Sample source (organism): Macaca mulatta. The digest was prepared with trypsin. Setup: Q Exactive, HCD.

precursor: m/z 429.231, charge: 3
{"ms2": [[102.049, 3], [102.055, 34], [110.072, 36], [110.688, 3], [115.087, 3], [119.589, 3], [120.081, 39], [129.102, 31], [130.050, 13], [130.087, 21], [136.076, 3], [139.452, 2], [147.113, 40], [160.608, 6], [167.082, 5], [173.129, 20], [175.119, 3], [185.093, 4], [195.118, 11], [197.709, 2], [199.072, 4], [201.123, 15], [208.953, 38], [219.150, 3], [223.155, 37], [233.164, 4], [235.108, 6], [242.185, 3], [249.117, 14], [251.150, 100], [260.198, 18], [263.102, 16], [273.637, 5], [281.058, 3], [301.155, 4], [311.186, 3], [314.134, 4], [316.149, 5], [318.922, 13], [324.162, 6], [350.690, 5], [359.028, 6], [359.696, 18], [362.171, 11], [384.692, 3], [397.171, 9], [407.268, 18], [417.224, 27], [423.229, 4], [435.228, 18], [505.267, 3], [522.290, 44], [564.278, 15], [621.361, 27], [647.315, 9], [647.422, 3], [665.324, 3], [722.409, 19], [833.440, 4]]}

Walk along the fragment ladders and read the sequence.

In neutral form, the 3+ precursor at m/z 429.231 has a mass of 1284.671 Da.

y ladder from the C-terminus, baseline water + proton = 19.018:
y1 147.113: +128.095 = K
y2 260.198: +113.085 = L/I
y3 407.268: +147.070 = F
y4 522.290: +115.022 = D
y5 621.361: +99.071 = V
y6 722.409: +101.048 = T
Spacing between the final y ion and MH+: 563.27 = a stretch of undetermined residues

b series, N-terminal end first, starting from the mass of a proton (1.007):
b2 251.150: +250.143 = possibly H + L/I
b4 435.228: +184.078 = possibly P + S
b5 564.278: +129.050 = E
b6 665.324: +101.046 = T

The steps fix <250.143><184.078>ETVDFLK, where a mass stands for residues that they leave open. Leu and Ile weigh the same, so both are written L.

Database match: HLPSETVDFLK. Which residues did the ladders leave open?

- HL: calculated 250.143, observed 250.143
- PS: calculated 184.085, observed 184.078
Its calculated mass is 1284.671 Da, and the precursor gives 1284.671.

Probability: 0.99
Peak annotations:
102.055,imm. E
110.072,imm. H
120.081,imm. F
129.102,y(1)-18
130.087,y(1)-17
147.113,y(1)
167.082,internal PS-18
173.129,internal TV-28
185.093,internal PS
201.123,internal TV
223.155,a(2)
235.108,internal DF-28
242.185,y(2)-18
251.150,b(2)
260.198,y(2)
263.102,internal DF
273.637,b(5)-18^2
311.186,y(5)^2
314.134,internal PSE
316.149,internal TVD
324.162,b(6)-18^2
362.171,internal VDF
407.268,y(3)
417.224,b(4)-18
423.229,prec-18^3
435.228,b(4)
505.267,y(4)-17
522.290,y(4)
564.278,b(5)
621.361,y(5)
647.315,b(6)-18
665.324,b(6)
722.409,y(6)
833.440,y(7)-18